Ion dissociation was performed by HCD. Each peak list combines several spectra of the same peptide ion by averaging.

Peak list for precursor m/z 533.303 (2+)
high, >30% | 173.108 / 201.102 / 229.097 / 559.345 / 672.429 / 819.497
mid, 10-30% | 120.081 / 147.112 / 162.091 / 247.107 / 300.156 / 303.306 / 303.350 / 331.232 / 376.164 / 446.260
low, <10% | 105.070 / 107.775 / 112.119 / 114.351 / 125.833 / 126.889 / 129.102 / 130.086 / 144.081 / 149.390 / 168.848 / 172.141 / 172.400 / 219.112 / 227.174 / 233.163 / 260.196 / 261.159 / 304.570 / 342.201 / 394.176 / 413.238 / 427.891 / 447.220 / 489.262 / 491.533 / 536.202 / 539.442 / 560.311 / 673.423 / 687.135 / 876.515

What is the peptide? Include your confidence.
1. (+42.01)-FGFLLDALK | firm

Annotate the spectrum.
120.08 Imm-F, 129.10 y1-H2O, 130.09 y1-NH3, 147.11 y1, 162.09 a1, 219.11 a2, 227.17 int(LL), 229.10 b2-H2O, 233.16 int(FL-CO), 247.11 b2, 260.20 y2, 261.16 int(FL), 300.16 int(LDA), 331.23 y3, 342.20 int(LLD), 376.16 b3-H2O, 394.18 b3, 413.24 int(LLDA), 446.26 y4, 559.35 y5, 672.43 y6, 673.42 y6 13C, 819.50 y7, 876.52 y8

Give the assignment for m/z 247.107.
You are looking at b2 at m/z 247.107, which corresponds to the first 2 residues (FG), charge 1+.

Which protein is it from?
Aspartate--tRNA ligase (aspS, P21889), residues 514 to 522.

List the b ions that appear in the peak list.
b2 and b3.

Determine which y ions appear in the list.
y1, y2, y3, y4, y5, y6, y7 and y8.